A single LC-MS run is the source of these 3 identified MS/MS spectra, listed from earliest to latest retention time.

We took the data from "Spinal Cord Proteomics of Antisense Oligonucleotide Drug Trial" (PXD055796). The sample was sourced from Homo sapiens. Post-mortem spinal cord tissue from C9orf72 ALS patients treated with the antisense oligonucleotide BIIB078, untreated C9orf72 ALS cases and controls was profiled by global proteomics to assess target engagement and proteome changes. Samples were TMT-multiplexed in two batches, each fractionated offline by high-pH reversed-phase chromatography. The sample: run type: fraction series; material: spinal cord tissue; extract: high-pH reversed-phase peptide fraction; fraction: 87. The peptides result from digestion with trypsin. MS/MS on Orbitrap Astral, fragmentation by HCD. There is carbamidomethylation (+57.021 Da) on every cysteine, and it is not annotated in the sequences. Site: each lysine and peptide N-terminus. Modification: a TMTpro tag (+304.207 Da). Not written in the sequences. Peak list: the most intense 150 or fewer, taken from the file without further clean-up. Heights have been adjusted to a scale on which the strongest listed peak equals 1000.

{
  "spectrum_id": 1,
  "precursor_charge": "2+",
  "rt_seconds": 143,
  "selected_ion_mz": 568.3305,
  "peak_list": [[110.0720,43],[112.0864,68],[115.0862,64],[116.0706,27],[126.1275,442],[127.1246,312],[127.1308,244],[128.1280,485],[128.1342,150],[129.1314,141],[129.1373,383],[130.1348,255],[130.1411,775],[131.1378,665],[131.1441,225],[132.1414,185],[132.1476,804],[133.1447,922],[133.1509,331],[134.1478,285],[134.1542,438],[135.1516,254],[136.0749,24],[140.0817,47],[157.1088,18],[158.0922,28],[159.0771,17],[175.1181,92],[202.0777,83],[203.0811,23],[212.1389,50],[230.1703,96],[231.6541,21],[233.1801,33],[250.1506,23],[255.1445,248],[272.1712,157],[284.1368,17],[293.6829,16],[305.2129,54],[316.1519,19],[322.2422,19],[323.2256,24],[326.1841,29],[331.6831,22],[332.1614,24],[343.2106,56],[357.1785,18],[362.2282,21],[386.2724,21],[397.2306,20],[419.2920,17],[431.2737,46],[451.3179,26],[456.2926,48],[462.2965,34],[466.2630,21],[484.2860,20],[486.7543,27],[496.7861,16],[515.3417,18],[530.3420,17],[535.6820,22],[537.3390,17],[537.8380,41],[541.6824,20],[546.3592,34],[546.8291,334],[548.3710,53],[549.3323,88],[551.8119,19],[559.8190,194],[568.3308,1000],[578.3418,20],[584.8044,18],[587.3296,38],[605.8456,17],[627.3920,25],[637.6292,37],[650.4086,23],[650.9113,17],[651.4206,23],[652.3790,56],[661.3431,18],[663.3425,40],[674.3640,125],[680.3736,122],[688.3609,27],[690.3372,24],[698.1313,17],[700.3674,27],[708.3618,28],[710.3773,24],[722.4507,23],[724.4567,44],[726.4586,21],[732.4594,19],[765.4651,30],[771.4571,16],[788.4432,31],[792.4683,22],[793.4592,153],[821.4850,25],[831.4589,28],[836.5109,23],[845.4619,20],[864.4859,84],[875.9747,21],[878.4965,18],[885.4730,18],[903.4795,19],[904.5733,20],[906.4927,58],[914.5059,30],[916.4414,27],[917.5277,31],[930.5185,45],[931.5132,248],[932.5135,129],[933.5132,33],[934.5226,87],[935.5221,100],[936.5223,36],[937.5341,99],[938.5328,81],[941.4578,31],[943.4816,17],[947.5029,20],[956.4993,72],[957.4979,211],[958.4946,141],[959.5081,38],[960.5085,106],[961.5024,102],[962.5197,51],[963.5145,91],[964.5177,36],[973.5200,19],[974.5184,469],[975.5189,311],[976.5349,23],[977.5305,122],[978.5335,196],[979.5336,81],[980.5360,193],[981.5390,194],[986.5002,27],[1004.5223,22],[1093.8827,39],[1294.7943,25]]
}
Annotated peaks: 175.1181: y1 +R | 272.1712: y2 +P | 343.2106: y3 +A | 456.2926: y4 +L | 587.3296: y5 +M | 674.3640: y6 +S | 462.2965: b1 +R(cit) | 549.3323: b2 +S | 680.3736: b3 +M | 793.4592: b4 +L | 397.2306: b4++ | 864.4859: b5 +A | 157.1088: y1-H2O | 158.0922: y1-NH3 | 255.1445: y2-NH3 | 326.1841: y3-NH3 | 663.3425: b3-NH3 | 652.3790: a3 | 765.4651: a4 | 559.8190: prec-NH3++ | 568.3308: prec++ | 332.1614: internal-SML | 112.0864: imm. R-NH3 | 305.2129: tag ion | 126.1275: reporter | 127.1246: reporter | 127.1308: reporter | 128.1280: reporter | 128.1342: reporter | 129.1314: reporter | 129.1373: reporter | 130.1348: reporter | 130.1411: reporter | 131.1378: reporter | 131.1441: reporter | 132.1414: reporter | 132.1476: reporter | 133.1447: reporter | 133.1509: reporter | 134.1478: reporter | 134.1542: reporter | 135.1516: reporter
Plausible peptides:
1) R(cit)SMLAPR (0.90)
Backbone bonds with an ion: 6 of 6; Source protein: Neurofilament medium polypeptide (NEFM, P07197); Taxon: Homo sapiens; Neutral mass: 1134.646 Da

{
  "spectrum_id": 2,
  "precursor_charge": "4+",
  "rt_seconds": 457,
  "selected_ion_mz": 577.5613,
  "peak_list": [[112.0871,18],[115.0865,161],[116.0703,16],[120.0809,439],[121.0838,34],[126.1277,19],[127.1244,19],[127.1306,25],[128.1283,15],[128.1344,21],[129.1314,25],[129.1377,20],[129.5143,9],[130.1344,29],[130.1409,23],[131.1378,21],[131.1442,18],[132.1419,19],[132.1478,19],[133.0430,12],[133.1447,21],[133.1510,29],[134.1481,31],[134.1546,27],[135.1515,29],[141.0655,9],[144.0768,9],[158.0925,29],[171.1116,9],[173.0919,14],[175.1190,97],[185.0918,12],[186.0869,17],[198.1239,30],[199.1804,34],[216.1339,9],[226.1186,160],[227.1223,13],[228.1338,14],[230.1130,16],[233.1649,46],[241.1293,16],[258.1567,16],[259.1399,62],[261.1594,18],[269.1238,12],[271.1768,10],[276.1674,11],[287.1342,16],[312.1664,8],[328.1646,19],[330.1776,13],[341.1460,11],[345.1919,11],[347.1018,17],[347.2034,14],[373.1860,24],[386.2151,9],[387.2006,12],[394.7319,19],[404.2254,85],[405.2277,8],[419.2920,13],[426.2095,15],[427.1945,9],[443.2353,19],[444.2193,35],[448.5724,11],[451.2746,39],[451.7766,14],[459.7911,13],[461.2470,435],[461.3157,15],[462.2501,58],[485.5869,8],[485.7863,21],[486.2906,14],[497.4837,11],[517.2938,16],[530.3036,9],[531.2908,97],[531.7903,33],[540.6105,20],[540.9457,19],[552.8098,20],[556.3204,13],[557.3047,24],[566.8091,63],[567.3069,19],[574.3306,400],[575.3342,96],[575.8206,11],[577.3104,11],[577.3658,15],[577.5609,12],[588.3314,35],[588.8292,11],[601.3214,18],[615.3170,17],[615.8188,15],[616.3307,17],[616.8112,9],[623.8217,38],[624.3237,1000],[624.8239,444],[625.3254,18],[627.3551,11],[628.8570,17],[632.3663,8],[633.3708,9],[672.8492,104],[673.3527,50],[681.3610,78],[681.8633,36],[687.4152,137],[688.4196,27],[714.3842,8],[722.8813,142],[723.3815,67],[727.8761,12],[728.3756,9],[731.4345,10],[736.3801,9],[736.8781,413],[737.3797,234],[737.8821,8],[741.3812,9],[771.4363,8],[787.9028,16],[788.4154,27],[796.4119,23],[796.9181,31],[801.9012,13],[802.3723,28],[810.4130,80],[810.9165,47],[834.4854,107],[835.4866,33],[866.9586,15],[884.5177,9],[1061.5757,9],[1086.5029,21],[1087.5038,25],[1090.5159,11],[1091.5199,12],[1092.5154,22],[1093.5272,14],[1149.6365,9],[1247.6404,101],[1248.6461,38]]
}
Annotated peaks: 175.1190: y1 +R | 276.1674: y2 +T | 347.2034: y3 +A | 404.2254: y4 +G | 461.2470: y5 +G | 574.3306: y6 +I | 687.4152: y7 +I | 834.4854: y8 +F | 530.3036: y10++ +PQ | 461.3157: b1 +R | 394.7319: b4++ +PTE | 451.2746: b5++ +I | 1061.5757: b6 +C | 531.2908: b6++ | 566.8091: b7++ +A | 1247.6404: b8 +D | 624.3237: b8++ | 672.8492: b9++ +P | 736.8781: b10++ +Q | 810.4130: b11++ +F | 866.9586: b12++ +I | 158.0925: y1-NH3 | 258.1567: y2-H2O | 259.1399: y2-NH3 | 330.1776: y3-NH3 | 386.2151: y4-H2O | 387.2006: y4-NH3 | 443.2353: y5-H2O | 444.2193: y5-NH3 | 556.3204: y6-H2O | 557.3047: y6-NH3 | 271.1768: b2-NH3++ | 771.4363: b4-NH3 | 884.5177: b5-NH3 | 615.3170: b8-H2O++ | 727.8761: b10-H2O++ | 801.9012: b11-NH3++ | 577.3104: prec++++ | 171.1116: internal-IG | 173.0919: internal-AT | 186.0869: internal-GGA | 198.1239: internal-PQ-CO | 226.1186: internal-PQ | 228.1338: internal-IGG | 230.1130: internal-GAT | 233.1649: internal-FI-CO | 261.1594: internal-FI | 287.1342: internal-GGAT | 341.1460: internal-DPQ | 347.1018: internal-CAD | 373.1860: internal-PQF | 112.0871: imm. R-NH3 | 120.0809: imm. F | 133.0430: imm. C(cam) | 126.1277: reporter | 127.1244: reporter | 127.1306: reporter | 128.1283: reporter | 128.1344: reporter | 129.1314: reporter | 129.1377: reporter | 130.1344: reporter | 130.1409: reporter | 131.1378: reporter | 131.1442: reporter | 132.1419: reporter | 132.1478: reporter | 133.1447: reporter | 133.1510: reporter | 134.1481: reporter | 134.1546: reporter | 135.1515: reporter | 121.0838: imm. F 13C | 227.1223: internal-PQ 13C | 405.2277: y4 13C | 451.7766: b5++ 13C | 462.2501: y5 13C | 531.7903: b6++ 13C | 567.3069: b7++ 13C | 575.3342: y6 13C | 577.5609: prec++++ 13C | 615.8188: b8-H2O++ 13C | 624.8239: b8++ 13C | 625.3254: b8++ 13C2 | 673.3527: b9++ 13C | 688.4196: y7 13C | 728.3756: b10-H2O++ 13C | 737.3797: b10++ 13C | 737.8821: b10++ 13C2 | 810.9165: b11++ 13C | 835.4866: y8 13C | 1248.6461: b8 13C
Plausible peptides:
1) RPTEICADPQFIIGGATR at M+1 (0.99)
Backbone bonds with an ion: 15 of 17; Source protein: Calpain-2 catalytic subunit (CAPN2, P17655); Taxon: Homo sapiens; Neutral mass: 2306.216 Da (M+1 peak)

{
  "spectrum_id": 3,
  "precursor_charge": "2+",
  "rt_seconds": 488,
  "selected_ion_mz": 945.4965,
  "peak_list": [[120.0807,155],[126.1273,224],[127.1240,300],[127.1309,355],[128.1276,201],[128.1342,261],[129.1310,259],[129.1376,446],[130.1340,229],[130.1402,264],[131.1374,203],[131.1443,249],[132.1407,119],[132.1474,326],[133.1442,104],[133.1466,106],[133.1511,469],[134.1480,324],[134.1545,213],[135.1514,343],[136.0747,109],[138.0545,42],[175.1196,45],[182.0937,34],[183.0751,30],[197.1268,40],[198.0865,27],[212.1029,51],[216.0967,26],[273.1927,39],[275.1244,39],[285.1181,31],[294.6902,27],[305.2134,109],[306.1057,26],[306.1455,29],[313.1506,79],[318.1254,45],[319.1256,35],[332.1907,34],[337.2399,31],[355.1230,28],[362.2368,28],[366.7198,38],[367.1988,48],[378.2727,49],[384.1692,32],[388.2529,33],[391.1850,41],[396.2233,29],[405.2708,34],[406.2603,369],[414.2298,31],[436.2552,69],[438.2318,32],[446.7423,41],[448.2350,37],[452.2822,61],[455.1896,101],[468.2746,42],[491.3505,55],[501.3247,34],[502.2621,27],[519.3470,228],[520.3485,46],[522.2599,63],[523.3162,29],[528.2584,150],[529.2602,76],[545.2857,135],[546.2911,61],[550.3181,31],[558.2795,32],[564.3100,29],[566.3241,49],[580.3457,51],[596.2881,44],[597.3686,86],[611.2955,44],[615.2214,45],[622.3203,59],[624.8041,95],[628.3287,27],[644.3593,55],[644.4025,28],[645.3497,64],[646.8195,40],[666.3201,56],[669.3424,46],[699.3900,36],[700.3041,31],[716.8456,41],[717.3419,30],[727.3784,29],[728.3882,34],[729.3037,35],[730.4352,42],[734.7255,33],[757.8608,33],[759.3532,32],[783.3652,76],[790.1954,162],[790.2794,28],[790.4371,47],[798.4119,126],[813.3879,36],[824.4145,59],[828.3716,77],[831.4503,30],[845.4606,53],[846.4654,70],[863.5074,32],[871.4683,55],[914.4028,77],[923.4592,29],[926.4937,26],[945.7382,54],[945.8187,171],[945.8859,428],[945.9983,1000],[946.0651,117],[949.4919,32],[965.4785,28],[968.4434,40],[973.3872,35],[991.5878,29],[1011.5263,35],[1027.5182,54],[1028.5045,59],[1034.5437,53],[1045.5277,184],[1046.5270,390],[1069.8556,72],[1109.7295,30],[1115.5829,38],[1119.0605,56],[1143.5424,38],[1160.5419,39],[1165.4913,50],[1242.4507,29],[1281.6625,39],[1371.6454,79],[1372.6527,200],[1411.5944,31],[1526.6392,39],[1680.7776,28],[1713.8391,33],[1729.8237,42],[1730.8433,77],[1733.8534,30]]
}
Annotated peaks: 175.1196: y1 +R | 448.2350: y3 +IC | 545.2857: y4 +P | 644.3593: y5 +V | 1045.5277: y8 +QCI | 1160.5419: y9 +N(deam) | 1371.6454: y12 +PGG | 406.2603: b1 +T | 519.3470: b2 +L | 730.4352: b5 +PGG | 845.4606: b6 +N(deam) | 318.1254: y2-NH3 | 528.2584: y4-NH3 | 1028.5045: y8-NH3 | 1143.5424: y9-NH3 | 378.2727: a1 | 491.3505: a2 | 212.1029: internal-PGG | 455.1896: internal-PGGN(deam)Q | 615.2214: internal-PGGN(deam)QC | 305.2134: tag ion | 126.1273: reporter | 127.1240: reporter | 127.1309: reporter | 128.1276: reporter | 128.1342: reporter | 129.1310: reporter | 129.1376: reporter | 130.1340: reporter | 130.1402: reporter | 131.1374: reporter | 131.1443: reporter | 132.1407: reporter | 132.1474: reporter | 133.1442: reporter | 133.1466: reporter | 133.1511: reporter | 134.1480: reporter | 134.1545: reporter | 135.1514: reporter | 520.3485: b2 13C | 529.2602: y4-NH3 13C | 546.2911: y4 13C
Plausible peptides:
1) TLPGGN(deam)QCIVPICR (0.99)
Backbone bonds with an ion: 8 of 13; Neutral mass: 1888.978 Da